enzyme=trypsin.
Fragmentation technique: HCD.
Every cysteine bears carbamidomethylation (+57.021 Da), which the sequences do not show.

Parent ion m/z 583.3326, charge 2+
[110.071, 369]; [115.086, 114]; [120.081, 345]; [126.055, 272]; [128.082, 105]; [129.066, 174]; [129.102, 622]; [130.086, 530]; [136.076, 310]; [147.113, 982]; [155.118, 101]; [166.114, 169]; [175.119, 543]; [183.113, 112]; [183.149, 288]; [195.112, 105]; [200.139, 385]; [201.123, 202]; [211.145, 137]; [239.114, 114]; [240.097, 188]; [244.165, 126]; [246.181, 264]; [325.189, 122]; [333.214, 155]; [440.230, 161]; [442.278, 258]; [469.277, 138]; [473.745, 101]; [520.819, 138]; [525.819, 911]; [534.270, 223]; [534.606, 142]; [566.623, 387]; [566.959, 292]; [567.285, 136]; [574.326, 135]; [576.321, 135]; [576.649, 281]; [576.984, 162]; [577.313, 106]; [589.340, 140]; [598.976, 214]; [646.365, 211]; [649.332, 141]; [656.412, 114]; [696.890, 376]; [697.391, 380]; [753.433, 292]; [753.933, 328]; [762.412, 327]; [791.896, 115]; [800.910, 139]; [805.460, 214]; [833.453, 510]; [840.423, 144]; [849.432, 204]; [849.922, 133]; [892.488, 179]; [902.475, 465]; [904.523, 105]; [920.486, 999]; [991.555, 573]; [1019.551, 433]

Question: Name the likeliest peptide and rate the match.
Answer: DLRTYLASVK
Probability: 99%

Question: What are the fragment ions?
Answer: 129.102 (y1-H2O), 130.086 (y1-NH3), 136.076 (imm. Y), 147.113 (y1), 201.123 (a2), 246.181 (y2), 333.214 (y3), 469.277 (y8 2+), 525.819 (y9 2+), 574.326 (precursor-H2O 2+), 649.332 (b5), 762.412 (b6), 805.460 (a7), 833.453 (b7), 892.488 (a8), 902.475 (b8-H2O), 920.486 (b8), 991.555 (a9), 1019.551 (b9)

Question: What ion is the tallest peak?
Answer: At m/z 920.486: b8, corresponding to the first 8 residues (DLRTYLAS), charge 1+.

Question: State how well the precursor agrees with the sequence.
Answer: Computed m/z 583.3324, giving +0.3 ppm error.

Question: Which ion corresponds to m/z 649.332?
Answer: The ion b5 accounts for m/z 649.332: the first 5 residues (DLRTY), charge 1+.

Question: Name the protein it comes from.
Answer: Myc box-dependent-interacting protein 1 (BIN1, O00499, Homo sapiens), residues 64 to 73; the same sequence is also encoded elsewhere (other genes: 1).